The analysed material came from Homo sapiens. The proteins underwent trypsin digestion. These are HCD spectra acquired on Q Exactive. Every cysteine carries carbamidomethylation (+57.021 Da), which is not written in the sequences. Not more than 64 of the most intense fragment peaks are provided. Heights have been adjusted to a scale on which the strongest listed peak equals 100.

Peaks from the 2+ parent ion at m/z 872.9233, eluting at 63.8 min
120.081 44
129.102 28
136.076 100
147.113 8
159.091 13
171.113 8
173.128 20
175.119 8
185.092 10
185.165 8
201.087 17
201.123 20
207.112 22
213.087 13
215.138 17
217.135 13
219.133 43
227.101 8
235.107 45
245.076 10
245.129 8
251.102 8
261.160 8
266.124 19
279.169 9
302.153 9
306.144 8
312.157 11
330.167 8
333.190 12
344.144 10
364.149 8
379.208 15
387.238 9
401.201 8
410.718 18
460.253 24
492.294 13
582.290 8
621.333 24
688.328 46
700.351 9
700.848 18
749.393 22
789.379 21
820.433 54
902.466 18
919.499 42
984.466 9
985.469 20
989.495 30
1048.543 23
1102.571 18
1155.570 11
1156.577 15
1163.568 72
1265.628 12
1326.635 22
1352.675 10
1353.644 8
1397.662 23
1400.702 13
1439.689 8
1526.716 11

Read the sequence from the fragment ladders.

The uncharged mass of the precursor at m/z 872.9233 (2+) is 1743.832 Da.

b series read N-terminus first; origin at a proton (1.007):
b2 266.124: +265.117 = perhaps H + Q (order unknown)
b3 379.208: +113.084 = L/I
b4 492.294: +113.086 = L/I
b5 621.333: +129.039 = E
b6 749.393: +128.060 = Q
b7 820.433: +71.040 = A
b8 919.499: +99.066 = V
b9 1048.543: +129.044 = E
b10 1163.568: +115.025 = D
b11 1326.635: +163.067 = Y
b12 1397.662: +71.027 = A
b13 1526.716: +129.054 = E
Mass difference, last b ion to MH+ minus H2O: 200.11 = perhaps L/I + S, or T + V (order unknown)

Putting the steps together: [265.117 Da]LLEQAVEDYAE[200.11 Da]. This is not a full sequence. L = Leu or Ile.

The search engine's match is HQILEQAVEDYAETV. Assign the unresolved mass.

- HQ: calculated 265.117, observed 265.117
- TV: calculated 200.116, observed 200.11
Whole peptide: calculated 1743.832 Da, measured 1743.832.

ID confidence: almost certain
Assigned peaks: 136.076 (immonium Y); 1163.568 (b10+); 820.433 (b7+); 235.107 (int. YA); 219.133 (y2+); 919.499 (b8+); 460.253 (b8++); 621.333 (b5+); 1048.543 (b9+); 1397.662 (b12+); 749.393 (b6+); 1326.635 (b11+); 207.112 (int. YA-CO); 201.123 (y2-H2O+); 266.124 (b2+); 410.718 (b7++); 902.466 (b8-NH3+); 201.087 (int. AE); 379.208 (b3+); 492.294 (b4+); 1526.716 (b13+); 245.076 (int. ED); 344.144 (int. VED); 330.167 (y3-H2O+); 401.201 (y4-H2O+); 171.113 (int. AV); 582.290 (b10++); 364.149 (int. YAE)